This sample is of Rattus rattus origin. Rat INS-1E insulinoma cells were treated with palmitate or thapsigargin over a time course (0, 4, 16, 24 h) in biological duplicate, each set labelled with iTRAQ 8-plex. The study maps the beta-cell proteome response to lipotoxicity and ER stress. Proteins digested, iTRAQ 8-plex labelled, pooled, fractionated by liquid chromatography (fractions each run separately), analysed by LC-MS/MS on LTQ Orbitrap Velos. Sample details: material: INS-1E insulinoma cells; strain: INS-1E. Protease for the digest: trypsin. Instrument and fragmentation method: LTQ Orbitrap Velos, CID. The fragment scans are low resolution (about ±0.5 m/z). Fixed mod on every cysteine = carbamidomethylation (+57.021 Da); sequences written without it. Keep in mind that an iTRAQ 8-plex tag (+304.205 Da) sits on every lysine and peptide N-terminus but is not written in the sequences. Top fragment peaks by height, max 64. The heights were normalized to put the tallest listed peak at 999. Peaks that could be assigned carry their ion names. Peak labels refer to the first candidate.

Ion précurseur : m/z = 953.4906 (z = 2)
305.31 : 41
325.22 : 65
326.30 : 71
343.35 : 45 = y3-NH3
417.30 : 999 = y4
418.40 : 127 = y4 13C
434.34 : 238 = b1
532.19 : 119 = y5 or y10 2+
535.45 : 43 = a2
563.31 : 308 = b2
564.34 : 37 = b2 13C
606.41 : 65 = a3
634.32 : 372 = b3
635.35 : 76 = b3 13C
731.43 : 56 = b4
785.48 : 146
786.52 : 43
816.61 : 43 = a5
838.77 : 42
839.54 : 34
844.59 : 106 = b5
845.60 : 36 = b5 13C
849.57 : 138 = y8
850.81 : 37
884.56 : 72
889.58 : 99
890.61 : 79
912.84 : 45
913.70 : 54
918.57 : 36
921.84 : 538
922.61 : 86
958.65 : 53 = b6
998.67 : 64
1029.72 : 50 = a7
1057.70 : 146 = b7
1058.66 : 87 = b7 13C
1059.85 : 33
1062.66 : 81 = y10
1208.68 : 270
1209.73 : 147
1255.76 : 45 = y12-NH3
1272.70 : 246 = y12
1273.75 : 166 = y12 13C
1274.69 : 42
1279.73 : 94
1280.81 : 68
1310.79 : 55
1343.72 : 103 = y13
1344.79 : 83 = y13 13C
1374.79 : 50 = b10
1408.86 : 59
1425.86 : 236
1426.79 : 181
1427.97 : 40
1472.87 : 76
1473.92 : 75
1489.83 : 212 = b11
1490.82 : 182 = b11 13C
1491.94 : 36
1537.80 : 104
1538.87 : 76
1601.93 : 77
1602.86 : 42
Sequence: EEAPINVGM(+15.99)LN(+0.98)GGQR [highly likely, 90%]
Explained intensity: 57% | Backbone bonds with an ion: 9 of 14 | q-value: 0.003 | Observed mass: 1904.967 Da | Order taken from the database: G8-L10, G12-R15